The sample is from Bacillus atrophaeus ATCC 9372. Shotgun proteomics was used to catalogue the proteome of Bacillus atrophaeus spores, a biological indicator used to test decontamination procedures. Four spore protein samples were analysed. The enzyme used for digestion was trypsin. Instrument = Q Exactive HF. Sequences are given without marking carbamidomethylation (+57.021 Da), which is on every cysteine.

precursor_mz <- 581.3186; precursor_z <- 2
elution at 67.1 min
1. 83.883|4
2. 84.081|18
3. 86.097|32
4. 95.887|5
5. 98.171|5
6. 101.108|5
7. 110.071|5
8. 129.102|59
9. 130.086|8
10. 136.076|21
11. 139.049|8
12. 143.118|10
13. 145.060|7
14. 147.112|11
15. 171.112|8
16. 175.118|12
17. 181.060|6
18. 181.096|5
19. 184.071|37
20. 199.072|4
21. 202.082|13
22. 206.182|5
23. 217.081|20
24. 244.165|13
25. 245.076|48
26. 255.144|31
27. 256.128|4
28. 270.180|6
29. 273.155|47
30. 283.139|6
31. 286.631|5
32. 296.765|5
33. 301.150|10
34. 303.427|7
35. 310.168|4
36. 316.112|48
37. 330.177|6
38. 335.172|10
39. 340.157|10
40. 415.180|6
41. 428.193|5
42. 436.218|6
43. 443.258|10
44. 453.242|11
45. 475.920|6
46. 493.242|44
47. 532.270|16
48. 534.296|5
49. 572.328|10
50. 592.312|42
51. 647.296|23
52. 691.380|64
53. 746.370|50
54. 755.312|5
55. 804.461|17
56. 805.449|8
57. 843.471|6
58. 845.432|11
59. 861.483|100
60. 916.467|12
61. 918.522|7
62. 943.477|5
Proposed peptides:
* GSGVGIVVGTGMK - very strong
Modified residues: none; Elemental formula: C49H88N14O16S; Calculated monoisotopic mass: 1160.6223 Da; Error: +0.3 ppm; Explained intensity: 57%; Bonds covered: 10 of 12; Source protein: P-type calcium transport ATPase (BATR1942_05620, A0ABN3ZBE9); Species: Bacillus atrophaeus; Residues whose order the peaks leave open: G1-S2, G11-M12
Assigned peaks:
147.112 → y1
335.172 → y3
436.218 → y4
493.242 → y5
592.312 → y6
691.380 → y7
804.461 → y8
861.483 → y9
145.060 → b2
202.082 → b3
301.150 → b4
129.102 → y1-H2O
130.086 → y1-NH3
843.471 → y9-H2O
184.071 → b3-H2O
283.139 → b4-H2O
340.157 → b5-H2O
453.242 → b6-H2O
273.155 → a4
143.118 → int(GI-CO)
171.112 → int(GI)
270.180 → int(VGI)
84.081 → immonium K-NH3
86.097 → immonium L/I
101.108 → immonium K